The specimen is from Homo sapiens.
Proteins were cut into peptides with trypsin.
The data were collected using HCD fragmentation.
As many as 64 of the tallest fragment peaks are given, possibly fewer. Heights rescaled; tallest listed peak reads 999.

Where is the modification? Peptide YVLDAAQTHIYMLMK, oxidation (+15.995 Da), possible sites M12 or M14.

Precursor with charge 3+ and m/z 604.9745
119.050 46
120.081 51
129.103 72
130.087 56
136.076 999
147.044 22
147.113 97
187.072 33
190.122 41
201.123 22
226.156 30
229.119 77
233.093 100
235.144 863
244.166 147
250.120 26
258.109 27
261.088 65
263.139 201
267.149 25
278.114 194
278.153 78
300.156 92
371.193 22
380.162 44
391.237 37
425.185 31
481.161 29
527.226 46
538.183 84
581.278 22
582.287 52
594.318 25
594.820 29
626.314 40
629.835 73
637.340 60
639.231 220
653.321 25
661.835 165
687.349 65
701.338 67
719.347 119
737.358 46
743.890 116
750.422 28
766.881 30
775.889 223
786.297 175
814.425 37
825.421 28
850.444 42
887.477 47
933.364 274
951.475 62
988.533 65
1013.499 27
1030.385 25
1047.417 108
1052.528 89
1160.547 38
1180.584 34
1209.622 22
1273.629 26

The location is M12: YVLDAAQTHIYM[Oxidation]LMK. M12, not M14, is consistent with y2 at 278.153 and y3 at 391.237.

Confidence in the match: confident, 99%
What each peak is: 147.11 -> y1; 278.15 -> y2; 391.24 -> y3; 701.34 -> y5; 814.43 -> y6; 951.48 -> y7; 1052.53 -> y8; 1180.58 -> y9; 626.31 -> y10^2; 661.84 -> y11^2; 719.35 -> y12^2; 775.89 -> y13^2; 825.42 -> y14^2; 263.14 -> b2; 129.10 -> y1-H2O; 130.09 -> y1-NH3; 637.34 -> y5-CH4SO; 750.42 -> y6-CH4SO; 887.48 -> y7-CH4SO; 988.53 -> y8-CH4SO; 582.29 -> y9-NH3^2; 594.32 -> y10-CH4SO^2; 629.84 -> y11-CH4SO^2; 653.32 -> y11-NH3^2; 687.35 -> y12-CH4SO^2; 743.89 -> y13-CH4SO^2; 766.88 -> y13-H2O^2; 235.14 -> a2; 187.07 -> internal DA; 201.12 -> internal LD-CO; 229.12 -> internal LD; 258.11 -> internal DAA; 300.16 -> internal LDA; 371.19 -> internal LDAA; 136.08 -> imm(Y); 594.82 -> y10-CH4SO^2 iso1